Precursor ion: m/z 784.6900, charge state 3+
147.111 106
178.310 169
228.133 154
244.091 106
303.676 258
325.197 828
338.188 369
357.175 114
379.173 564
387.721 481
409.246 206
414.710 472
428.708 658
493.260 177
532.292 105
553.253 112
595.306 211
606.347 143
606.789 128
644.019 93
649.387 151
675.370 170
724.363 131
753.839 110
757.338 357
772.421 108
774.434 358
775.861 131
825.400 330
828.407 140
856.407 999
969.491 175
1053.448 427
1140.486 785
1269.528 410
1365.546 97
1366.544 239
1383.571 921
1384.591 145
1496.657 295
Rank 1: RQAHLC(+47.98)VLNESC(+125.05)TEGEYVK
How sure: 0.90
Also possible: none close
PTMs: trioxidation on C6 and N-ethylmaleimide on C12; Molecular formula: C97H154N28O36S2; Calculated mass: 2351.0522 Da; Error: -1.7 ppm; Share of listed intensity explained: 70%; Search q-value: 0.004; Observed mass: 2351.048 Da; Residues the ladder does not order: R1-H4, T13-E14, G15-E16, Y17-V18
Fragment annotation:
- y1, 147.111
- internal LN, 228.133
- internal NE, 244.091
- b5 2+, 303.676
- b3-H2O, 338.188
- internal LNE, 357.175
- b6 2+, 379.173
- y3, 409.246
- b7 2+, 428.708
- b4, 493.260
- y5, 595.306
- b5, 606.347
- b10 2+, 606.789
- b6, 757.338
- y7, 825.400
- a7, 828.407
- b7, 856.407
- b8, 969.491
- y8, 1053.448
- y9, 1140.486
- y10, 1269.528
- y11-H2O, 1365.546
- y11-NH3, 1366.544
- y11, 1383.571
- y12, 1496.657

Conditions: The study's record names Yarrowia lipolytica and Rhodotorula toruloides. Sample conditions: strain: IFO0880; material: cells; method: label-free data-dependent acquisition, Orbitrap Fusion Lumos. Proteins were digested with trypsin. Fragment ions were generated by HCD.